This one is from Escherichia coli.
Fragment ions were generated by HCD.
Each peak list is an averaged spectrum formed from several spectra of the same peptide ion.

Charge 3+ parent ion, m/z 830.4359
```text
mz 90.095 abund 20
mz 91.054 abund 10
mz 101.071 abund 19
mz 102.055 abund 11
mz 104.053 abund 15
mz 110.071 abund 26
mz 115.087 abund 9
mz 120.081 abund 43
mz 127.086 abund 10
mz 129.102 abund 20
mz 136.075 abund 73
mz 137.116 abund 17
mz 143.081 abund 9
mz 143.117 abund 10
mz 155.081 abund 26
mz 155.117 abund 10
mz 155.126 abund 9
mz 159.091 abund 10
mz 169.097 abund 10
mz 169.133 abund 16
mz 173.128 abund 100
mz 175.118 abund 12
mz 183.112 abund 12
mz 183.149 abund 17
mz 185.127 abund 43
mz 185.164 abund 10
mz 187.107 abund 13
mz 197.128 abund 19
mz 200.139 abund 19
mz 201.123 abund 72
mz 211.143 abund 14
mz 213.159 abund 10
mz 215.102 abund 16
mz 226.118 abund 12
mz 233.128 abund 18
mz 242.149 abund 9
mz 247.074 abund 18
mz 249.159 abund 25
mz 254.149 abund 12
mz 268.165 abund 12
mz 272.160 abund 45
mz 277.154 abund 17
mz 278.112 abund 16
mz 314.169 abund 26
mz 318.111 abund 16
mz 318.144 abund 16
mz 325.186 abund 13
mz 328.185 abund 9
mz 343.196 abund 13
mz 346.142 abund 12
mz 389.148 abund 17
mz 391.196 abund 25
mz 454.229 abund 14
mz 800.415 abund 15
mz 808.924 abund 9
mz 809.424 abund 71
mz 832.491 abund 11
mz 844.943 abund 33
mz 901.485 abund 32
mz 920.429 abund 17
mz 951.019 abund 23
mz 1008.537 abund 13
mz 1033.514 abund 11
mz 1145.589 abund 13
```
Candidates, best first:
- TVAAMDVLAPGIGEIIGGSQR(+10)EER(+10), high, 90%
Mods: a heavy SILAC label on R21 and a heavy SILAC label on R24
Calculated monoisotopic mass: 2488.2859 Da
Cleavages seen: 10 of 23
Species: Escherichia coli
Peak identities: imm(Q) (101.071), imm(E) (102.055), imm(M) (104.053), internal AA-CO (115.087), internal PG-CO (127.086), internal AA (143.081), internal PG (155.081), internal AP (169.097), a2 (173.128), b2-H2O (183.112), y1 (185.127), internal VL-CO (185.164), internal DV-CO (187.107), b2 (201.123), internal VL (213.159), internal DV (215.102), internal APG (226.118), internal VAA (242.149), internal MD (247.074), b3-H2O (254.149), internal PGI (268.165), b3 (272.160), y2 (314.169), internal AMD (318.111), b4-H2O (325.186), internal DVL (328.185), b4 (343.196), internal MDV (346.142), internal AAMD (389.148), internal PGIGE (454.229), y15-H2O++ (800.415), y15++ (809.424), y16++ (844.943), y17++ (901.485), y18++ (951.019), y19++ (1008.537)